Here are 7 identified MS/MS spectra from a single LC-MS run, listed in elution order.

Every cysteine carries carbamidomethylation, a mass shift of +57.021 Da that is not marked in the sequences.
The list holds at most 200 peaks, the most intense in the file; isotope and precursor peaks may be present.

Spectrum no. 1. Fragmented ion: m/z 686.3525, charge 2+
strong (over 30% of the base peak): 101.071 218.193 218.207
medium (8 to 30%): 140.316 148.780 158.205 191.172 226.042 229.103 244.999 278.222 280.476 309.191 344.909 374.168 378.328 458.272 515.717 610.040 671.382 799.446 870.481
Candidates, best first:
- SSQAQAQGGVPVSR: high, 90%
Mods: none
Molecular formula: C55H94N20O21
Backbone bonds with an ion: 5 of 13
Precursor neutral mass: 1370.690 Da
Assignments: {"101.071": "immonium Q", "458.272": "y4", "870.481": "y9", "374.168": "b4", "799.446": "y8", "671.382": "y7"}

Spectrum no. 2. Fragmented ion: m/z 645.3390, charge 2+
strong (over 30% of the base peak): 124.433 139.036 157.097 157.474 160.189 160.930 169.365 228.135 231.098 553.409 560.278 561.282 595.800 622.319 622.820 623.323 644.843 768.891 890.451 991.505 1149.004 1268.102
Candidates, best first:
- VGAATETDLKER: high, 90%
Mods: none
Molecular formula: C53H92N16O21
Backbone bonds with an ion: 5 of 11
Precursor neutral mass: 1288.663 Da
Assignments: {"991.505": "y8", "157.097": "b2", "890.451": "y7", "228.135": "b3", "595.800": "y11++"}

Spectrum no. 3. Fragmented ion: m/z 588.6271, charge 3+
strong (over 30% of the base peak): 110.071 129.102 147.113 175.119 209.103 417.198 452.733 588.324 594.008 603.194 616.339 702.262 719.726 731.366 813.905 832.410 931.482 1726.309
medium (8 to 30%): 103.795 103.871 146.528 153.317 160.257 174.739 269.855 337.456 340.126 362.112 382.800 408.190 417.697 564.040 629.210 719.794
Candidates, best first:
- HAETHKEVTDGAEALR: high, 90%
Mods: none
Molecular formula: C73H118N24O27
Backbone bonds with an ion: 7 of 15
Precursor neutral mass: 1762.859 Da
Assignments: {"110.071": "immonium H", "832.410": "y8", "417.198": "b7++", "616.339": "y6", "731.366": "y7", "931.482": "y9", "209.103": "b2", "813.905": "y15++", "175.119": "y1", "417.697": "b7++ 13C", "408.190": "b7-H2O++"}

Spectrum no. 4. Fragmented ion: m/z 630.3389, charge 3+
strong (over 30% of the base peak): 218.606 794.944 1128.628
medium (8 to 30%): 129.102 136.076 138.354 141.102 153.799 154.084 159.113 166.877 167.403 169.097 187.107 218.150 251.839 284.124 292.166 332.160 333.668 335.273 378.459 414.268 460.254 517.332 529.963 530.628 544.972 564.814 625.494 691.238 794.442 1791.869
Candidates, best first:
- VSDPAYKPSEATTKPVAK: high, 90%
Mods: none
Molecular formula: C84H137N21O28
Backbone bonds with an ion: 6 of 17
Precursor neutral mass: 1887.995 Da
Assignments: {"1128.628": "y11", "794.944": "y15++ 13C", "794.442": "y15++", "129.102": "y1-H2O", "529.963": "y15+++", "169.097": "b2-H2O", "414.268": "y4", "284.124": "b3-H2O", "332.160": "internal-PAY", "564.814": "y11++", "159.113": "y3++", "460.254": "internal-PAYK", "187.107": "b2", "218.150": "y2", "136.076": "immonium Y"}

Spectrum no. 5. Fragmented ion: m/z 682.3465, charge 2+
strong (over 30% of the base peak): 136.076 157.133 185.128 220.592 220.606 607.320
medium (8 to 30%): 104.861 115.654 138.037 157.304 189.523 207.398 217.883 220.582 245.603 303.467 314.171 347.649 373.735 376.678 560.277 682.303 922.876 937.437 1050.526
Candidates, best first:
- LAELGDSAPPHEK: high, 90%
Mods: none
Molecular formula: C59H94N16O21
Backbone bonds with an ion: 4 of 12
Precursor neutral mass: 1362.678 Da
Assignments: {"607.320": "y5", "157.133": "a2", "185.128": "b2", "314.171": "b3", "937.437": "y9", "1050.526": "y10"}

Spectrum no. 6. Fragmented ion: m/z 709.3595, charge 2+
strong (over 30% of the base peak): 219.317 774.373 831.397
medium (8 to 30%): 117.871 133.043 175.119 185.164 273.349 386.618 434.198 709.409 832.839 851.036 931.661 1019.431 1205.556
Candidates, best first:
- IVCTLGPATASGDR: high, 90%
Mods: only the fixed ones
Molecular formula: C58H100N18O21S
Backbone bonds with an ion: 5 of 13
Precursor neutral mass: 1416.704 Da
Assignments: {"831.397": "y9", "774.373": "y8", "133.043": "immonium C(cam)", "185.164": "a2", "1205.556": "y12", "434.198": "y4", "175.119": "y1"}

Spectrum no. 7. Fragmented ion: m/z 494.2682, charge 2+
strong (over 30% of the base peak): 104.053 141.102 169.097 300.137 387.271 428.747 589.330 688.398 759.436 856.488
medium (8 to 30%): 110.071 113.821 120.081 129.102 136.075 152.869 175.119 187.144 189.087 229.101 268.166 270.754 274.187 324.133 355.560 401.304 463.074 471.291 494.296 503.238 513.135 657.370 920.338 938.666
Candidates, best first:
- MPAVSDLVR: very high, 99%
Mods: none
Molecular formula: C42H74N12O13S
Backbone bonds with an ion: 7 of 8
Precursor neutral mass: 986.522 Da
Assignments: {"759.436": "y7", "688.398": "y6", "589.330": "y5", "856.488": "y8", "104.053": "immonium M", "141.102": "internal-PA-CO", "387.271": "y3", "300.137": "b3", "428.747": "y8++", "169.097": "internal-PA", "175.119": "y1", "268.166": "internal-PAV", "229.101": "b2", "274.187": "y2"}

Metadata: Proteins were proteolysed with trypsin. Mass spectrometer: Q Exactive. Fragmentation method: HCD.